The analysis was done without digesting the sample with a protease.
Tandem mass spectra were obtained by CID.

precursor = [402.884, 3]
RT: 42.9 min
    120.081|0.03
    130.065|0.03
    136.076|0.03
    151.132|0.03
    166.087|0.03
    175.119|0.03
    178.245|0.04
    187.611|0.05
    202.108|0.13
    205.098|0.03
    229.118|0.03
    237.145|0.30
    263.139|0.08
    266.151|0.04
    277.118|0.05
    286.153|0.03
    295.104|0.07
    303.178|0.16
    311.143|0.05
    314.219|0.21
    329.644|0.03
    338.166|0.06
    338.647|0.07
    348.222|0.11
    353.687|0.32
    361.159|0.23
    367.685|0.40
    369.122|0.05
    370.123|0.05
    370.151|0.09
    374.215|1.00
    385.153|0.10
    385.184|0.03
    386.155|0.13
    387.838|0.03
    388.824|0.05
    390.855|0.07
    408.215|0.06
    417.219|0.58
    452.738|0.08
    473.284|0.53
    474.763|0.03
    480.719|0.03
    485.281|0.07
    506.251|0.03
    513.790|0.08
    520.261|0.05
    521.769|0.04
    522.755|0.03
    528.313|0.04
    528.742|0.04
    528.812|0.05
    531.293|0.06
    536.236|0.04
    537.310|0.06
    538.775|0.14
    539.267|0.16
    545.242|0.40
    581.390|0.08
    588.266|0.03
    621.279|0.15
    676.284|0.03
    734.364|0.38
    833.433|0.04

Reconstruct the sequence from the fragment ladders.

With a charge of 3+, the precursor at m/z 402.884 amounts to 1205.630 Da as a neutral molecule.

y series, read from the C-terminus, starting from water plus a proton (19.018):
y1 175.119: +156.101 = R
y2 303.178: +128.059 = Q
y3 374.215: +71.037 = A
y4 473.284: +99.069 = V
Beyond the last y ion, up to the whole peptide (MH+): 733.35 = an unread stretch

b-ion series, N-terminus onward, starting at 1.007 (a proton):
b? 506.251: +505.244 = an unread stretch
b? 621.279: +115.028 = D
b? 734.364: +113.085 = L/I
b? 833.433: +99.069 = V
From the last b ion up to MH+ less water: 355.19 = an unread stretch

Together the steps give [gap 505.244]DLVAQR, with each open stretch written as its mass. Mass does not tell L from I, so L stands for either.

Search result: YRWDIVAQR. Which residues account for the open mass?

The gap of 505.244 is YRW, calculated 505.244.
The whole peptide comes to 1205.631 Da, against 1205.630 measured.

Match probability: 99%
Matched peaks: Imm-Y = 136.076, y1 = 175.119, y3^2 = 187.611, internal DI = 229.118, y4^2 = 237.145, y2-17 = 286.153, y2 = 303.178, b4^2 = 311.143, b5^2 = 367.685, y3 = 374.215, b6-18^2 = 408.215, b6^2 = 417.219, b7^2 = 452.738, y4 = 473.284, b3 = 506.251, b4 = 621.279, b5 = 734.364, b6 = 833.433